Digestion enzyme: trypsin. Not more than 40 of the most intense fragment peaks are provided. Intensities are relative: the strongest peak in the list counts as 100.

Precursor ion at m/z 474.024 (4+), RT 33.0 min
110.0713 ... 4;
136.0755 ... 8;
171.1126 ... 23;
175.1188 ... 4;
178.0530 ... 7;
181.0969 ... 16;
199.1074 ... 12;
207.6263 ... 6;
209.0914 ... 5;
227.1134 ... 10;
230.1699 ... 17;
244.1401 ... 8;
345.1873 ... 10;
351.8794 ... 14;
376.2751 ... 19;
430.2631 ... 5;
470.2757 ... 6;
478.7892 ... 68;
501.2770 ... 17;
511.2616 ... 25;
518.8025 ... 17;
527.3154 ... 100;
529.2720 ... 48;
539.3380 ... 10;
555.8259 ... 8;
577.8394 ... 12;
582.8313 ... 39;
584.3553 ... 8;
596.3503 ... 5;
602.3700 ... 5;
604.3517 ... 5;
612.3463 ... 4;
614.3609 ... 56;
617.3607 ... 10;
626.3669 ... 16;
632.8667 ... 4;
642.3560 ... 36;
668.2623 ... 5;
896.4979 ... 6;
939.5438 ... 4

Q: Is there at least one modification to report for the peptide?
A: Yes, the peptide has a TMT 6/10/11-plex tag on K15.

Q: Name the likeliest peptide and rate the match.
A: SRTPSLPTPPTREPK[TMT6plex]
Confidence in the match: 99%
Could also be: none

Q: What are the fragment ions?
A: 376.2751: y1+, 602.3700: y3+, 430.2631: y5++, 478.7892: y6++, 527.3154: y7++, 351.8794: y7+++, 577.8394: y8++, 626.3669: y9++, 244.1401: b2+, 345.1873: b3+, 529.2720: b5+, 642.3560: b6+, 584.3553: y3-H2O+, 939.5438: y6-NH3+, 470.2757: y6-NH3++, 518.8025: y7-NH3++, 617.3607: y9-H2O++, 227.1134: b2-NH3+, 511.2616: b5-H2O+, 501.2770: a5+, 614.3609: a6+, 171.1126: TP-CO internal, 181.0969: TP-H2O internal, 199.1074: TP internal, 230.1699: cleaved tag

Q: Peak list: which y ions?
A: y1, y3, y5, y6, y7, y8 and y9.

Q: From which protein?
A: Microtubule-associated protein tau (MAPT, P10636), residues 527 to 541.

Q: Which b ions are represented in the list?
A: b2, b3, b5 and b6.